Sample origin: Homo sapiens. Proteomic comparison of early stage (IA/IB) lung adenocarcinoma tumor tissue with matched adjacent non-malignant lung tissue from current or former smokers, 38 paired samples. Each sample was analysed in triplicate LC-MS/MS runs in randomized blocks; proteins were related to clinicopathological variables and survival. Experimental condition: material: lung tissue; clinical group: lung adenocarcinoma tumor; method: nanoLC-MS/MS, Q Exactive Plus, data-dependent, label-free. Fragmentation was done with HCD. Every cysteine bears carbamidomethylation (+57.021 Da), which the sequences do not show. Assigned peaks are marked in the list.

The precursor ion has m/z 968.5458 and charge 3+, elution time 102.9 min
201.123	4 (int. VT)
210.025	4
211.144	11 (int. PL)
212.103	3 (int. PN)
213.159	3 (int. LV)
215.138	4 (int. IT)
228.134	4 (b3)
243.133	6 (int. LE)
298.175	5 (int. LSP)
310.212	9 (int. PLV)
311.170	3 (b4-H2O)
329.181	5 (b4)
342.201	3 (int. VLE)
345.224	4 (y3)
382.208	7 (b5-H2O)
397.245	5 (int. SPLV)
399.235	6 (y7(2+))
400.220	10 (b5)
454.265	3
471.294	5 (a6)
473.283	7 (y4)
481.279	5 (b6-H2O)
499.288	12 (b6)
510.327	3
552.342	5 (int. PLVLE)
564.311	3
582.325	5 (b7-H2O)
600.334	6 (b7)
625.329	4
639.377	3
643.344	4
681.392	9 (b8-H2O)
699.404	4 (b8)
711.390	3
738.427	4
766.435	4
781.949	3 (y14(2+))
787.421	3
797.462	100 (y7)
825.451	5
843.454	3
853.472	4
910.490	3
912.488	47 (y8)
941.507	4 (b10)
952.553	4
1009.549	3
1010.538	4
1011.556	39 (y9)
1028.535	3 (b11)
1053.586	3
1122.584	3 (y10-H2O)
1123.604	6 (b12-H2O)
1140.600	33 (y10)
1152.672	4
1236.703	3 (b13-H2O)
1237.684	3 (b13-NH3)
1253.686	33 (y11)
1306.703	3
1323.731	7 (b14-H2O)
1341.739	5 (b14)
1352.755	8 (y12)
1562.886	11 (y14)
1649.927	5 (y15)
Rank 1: GGITAVTVNQSLLSPLVLEVDPNIQAVR
Match confidence: 0.99
PTMs: none
Elemental formula: C128H219N35O41
Matched intensity: 87%
Backbone bonds with an ion: 18 of 27
From protein: Keratin, type II cytoskeletal 8 (KRT8, P05787)
Residues: 61-88
Organism: Homo sapiens